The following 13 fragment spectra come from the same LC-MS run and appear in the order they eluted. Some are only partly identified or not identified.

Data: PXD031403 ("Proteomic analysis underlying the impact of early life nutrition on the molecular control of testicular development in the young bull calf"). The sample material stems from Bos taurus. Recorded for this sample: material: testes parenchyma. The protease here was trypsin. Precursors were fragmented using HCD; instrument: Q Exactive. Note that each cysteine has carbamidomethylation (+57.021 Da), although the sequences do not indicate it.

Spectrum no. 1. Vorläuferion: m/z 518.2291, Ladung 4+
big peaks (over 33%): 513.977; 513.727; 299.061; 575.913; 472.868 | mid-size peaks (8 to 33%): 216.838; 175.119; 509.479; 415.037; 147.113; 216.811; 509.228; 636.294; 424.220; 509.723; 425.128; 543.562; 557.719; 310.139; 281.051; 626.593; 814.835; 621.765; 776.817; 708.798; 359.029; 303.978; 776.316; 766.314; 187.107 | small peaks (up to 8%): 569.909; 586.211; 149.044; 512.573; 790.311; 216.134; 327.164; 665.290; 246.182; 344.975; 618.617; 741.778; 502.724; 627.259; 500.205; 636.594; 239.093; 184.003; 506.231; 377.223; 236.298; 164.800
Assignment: not identified

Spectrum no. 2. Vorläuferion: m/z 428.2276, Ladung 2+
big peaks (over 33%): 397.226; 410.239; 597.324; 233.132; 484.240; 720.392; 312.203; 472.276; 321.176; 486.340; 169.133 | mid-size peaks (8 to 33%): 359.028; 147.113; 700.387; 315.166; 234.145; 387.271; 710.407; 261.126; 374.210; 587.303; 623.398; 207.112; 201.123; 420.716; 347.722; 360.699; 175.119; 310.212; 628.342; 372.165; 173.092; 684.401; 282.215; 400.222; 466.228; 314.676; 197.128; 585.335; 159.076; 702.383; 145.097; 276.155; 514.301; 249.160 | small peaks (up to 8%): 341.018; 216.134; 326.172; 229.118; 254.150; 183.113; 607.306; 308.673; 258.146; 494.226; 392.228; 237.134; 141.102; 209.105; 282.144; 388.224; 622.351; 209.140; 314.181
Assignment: no confident match
Several fragments fit a peptide of similar m/z: M(ox)LIYSSK, 2+, precursor 429.23. Ions: y1+ 147.113, y2+ 234.145, b2+ 261.126, y3+ 321.176, b3+ 374.210, y4+ 484.240, y5+ 597.324, y6+ 710.407

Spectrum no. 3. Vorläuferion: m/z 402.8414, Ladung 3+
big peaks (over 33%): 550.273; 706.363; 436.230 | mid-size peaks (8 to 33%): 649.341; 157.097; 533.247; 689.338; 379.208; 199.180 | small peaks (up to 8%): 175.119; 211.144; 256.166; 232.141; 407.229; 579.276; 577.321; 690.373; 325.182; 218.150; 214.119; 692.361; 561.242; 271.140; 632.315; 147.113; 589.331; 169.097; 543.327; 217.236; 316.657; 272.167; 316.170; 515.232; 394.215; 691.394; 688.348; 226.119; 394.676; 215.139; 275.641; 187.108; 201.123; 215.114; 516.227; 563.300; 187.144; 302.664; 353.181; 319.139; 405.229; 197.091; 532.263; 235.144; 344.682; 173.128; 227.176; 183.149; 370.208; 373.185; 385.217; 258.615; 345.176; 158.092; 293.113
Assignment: no confident match
Several fragments fit a peptide of similar m/z: VGVNGFGR, 2+, precursor 403.22. Ions: b2+ 157.097, y1+ 175.119, y2+ 232.141, b3+ 256.166, b4+ 370.208, y3+ 379.208, y4+ 436.230, y5+ 550.273, y6+ 649.341, y7+ 706.363

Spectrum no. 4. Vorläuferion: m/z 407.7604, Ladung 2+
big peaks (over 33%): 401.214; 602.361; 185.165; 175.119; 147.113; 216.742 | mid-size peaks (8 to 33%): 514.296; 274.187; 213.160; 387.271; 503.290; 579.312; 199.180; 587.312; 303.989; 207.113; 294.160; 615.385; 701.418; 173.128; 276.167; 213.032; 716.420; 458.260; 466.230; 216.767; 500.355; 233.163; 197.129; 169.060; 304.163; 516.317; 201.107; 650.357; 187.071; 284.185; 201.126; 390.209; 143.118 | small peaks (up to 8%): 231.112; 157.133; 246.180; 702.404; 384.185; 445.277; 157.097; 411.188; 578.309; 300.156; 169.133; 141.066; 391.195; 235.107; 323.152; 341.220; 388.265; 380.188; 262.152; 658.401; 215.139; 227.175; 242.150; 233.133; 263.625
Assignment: LVVLQSR (good, 95%)
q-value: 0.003 | Taxon: Bos taurus
Identified fragments:
175.119	y1+
262.152	y2+
390.209	y3+
503.290	y4+
602.361	y5+
213.160	b2+
185.165	a2+
341.220	int(VLQ)

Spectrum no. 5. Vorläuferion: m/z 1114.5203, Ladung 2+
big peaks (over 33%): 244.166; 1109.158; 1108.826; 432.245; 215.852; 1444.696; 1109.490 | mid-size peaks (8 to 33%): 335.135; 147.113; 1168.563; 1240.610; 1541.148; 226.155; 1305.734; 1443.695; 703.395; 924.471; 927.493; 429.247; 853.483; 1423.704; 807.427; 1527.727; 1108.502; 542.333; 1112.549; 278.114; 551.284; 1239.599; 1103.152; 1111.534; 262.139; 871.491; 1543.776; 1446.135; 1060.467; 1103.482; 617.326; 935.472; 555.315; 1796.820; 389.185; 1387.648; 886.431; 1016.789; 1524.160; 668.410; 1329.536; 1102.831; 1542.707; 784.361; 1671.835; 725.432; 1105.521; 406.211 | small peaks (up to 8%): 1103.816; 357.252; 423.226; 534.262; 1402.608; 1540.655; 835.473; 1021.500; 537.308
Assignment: not identified

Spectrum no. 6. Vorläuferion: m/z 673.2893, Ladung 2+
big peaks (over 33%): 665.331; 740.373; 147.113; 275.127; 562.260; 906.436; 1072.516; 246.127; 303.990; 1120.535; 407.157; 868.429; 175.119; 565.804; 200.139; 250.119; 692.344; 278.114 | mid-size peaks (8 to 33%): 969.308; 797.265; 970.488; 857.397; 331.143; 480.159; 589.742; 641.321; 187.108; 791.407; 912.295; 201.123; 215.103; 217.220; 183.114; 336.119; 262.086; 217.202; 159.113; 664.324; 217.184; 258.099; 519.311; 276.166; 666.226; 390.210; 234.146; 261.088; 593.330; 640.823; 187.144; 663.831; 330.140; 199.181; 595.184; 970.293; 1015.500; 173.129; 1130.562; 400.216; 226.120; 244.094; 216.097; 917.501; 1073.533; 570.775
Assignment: unknown

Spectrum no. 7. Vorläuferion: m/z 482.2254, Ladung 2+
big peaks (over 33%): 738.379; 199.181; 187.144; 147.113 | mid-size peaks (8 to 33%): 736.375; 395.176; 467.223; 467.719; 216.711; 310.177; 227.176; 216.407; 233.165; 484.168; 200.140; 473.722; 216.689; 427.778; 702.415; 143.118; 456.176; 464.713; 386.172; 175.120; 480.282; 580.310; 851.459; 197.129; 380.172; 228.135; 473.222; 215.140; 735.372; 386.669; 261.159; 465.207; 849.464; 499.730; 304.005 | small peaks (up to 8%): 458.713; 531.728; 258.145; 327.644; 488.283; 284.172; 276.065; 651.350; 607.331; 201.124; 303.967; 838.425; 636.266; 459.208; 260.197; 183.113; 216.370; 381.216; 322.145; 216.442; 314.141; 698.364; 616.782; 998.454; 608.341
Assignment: not identified

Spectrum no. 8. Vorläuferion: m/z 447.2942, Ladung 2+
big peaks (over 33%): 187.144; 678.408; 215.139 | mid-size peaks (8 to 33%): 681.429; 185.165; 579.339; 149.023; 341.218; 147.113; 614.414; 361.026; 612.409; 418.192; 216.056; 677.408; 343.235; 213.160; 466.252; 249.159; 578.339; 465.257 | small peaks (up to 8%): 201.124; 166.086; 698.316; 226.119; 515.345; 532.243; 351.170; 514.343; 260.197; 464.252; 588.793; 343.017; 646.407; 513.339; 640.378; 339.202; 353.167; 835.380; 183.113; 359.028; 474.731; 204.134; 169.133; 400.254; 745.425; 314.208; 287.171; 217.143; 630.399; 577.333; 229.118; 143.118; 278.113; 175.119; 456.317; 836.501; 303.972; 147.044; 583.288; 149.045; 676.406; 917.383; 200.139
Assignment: VLPQIPVK (tentative, 50%)
Identified fragments:
147.113	y1+
343.235	y3+
456.317	y4+
681.429	y6+
341.218	y6++
213.160	b2+
630.399	b6-H2O+
185.165	a2+
Another precursor seems to contribute: TLVLLM(ox)GK, 2+, precursor 445.77. Ions: y2+ 204.134, b2+ 215.139, b3+ 314.208, y3+ 351.170, y4+ 464.252, y5+ 577.333, y6+ 676.406

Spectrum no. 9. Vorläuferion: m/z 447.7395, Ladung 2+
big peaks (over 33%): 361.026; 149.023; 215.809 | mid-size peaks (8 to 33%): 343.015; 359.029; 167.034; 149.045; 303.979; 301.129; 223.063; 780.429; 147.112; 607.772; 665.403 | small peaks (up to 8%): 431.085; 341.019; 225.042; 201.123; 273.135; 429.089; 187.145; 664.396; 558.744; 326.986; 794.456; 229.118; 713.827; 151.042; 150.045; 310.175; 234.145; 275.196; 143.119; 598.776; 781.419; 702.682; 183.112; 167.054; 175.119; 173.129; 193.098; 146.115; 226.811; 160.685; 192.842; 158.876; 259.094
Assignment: no peptide assigned

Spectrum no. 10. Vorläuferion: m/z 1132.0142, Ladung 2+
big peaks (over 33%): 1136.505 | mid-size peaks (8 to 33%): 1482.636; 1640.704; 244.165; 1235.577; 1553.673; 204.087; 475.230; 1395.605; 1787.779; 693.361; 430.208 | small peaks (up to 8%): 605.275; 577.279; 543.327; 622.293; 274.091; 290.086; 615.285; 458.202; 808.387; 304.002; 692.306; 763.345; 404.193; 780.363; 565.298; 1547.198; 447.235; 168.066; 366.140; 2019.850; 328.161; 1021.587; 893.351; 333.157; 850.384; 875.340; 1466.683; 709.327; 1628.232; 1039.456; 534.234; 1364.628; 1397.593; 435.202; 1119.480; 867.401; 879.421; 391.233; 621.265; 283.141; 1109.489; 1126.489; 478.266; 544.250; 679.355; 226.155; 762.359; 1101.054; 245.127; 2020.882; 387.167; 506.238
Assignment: no confident match

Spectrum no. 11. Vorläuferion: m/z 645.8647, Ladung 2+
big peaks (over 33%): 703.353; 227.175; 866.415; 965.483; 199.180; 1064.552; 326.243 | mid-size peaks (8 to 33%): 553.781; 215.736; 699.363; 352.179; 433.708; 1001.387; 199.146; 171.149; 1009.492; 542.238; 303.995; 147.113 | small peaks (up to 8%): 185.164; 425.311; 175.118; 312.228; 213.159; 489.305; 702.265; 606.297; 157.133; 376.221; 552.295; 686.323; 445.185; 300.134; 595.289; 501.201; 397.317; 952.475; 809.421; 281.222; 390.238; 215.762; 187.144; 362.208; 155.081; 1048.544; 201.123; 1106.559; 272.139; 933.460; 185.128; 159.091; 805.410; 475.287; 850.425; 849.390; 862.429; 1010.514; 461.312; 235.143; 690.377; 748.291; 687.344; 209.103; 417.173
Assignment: unknown

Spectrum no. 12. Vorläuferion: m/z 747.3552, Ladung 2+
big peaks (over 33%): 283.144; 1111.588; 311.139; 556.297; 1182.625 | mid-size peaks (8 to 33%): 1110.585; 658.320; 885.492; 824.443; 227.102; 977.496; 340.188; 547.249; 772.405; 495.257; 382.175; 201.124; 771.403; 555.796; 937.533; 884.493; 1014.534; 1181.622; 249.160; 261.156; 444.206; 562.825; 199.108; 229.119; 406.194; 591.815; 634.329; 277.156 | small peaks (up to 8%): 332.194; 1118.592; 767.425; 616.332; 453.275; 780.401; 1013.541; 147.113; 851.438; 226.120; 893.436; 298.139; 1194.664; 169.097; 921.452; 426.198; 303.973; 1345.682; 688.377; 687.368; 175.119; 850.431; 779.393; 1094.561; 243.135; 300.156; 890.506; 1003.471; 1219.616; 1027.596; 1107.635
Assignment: unidentified

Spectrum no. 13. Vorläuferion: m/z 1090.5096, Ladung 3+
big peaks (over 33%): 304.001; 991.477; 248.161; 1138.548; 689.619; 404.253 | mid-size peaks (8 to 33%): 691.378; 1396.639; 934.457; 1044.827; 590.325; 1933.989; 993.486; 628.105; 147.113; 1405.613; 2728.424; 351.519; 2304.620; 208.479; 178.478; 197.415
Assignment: none found